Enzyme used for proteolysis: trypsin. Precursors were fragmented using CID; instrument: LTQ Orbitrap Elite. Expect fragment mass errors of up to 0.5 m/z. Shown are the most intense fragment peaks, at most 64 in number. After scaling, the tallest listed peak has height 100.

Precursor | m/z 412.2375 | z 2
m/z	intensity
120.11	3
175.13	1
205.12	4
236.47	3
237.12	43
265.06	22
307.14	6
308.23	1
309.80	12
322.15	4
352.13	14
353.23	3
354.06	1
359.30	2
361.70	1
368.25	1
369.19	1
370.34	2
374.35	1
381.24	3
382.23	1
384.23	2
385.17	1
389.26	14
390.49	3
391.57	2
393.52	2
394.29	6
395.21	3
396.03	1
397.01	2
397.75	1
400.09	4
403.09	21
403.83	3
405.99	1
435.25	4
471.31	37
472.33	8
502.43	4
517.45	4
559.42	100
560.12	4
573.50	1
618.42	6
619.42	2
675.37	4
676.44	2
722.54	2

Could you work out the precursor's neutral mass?
Mass (neutral) 822.460 Da, computed as (m/z − 1.00728) × 2.

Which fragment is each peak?
389.26 is y3 +TLR, 502.43 is y4 +I, 559.42 is y5 +G, 265.06 is b2 +TY, 322.15 is b3 +G, 435.25 is b4 +I, 237.12 is a2, 403.09 is parent-H2O++

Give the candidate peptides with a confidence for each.
TYGITLR (very likely, 95%)

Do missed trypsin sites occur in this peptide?
Zero.

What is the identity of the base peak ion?
For m/z 559.42, the assignment is y5: the last 5 residues (GITLR), charge 1+.

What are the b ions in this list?
b2, b3 and b4.

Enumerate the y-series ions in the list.
y3, y4 and y5.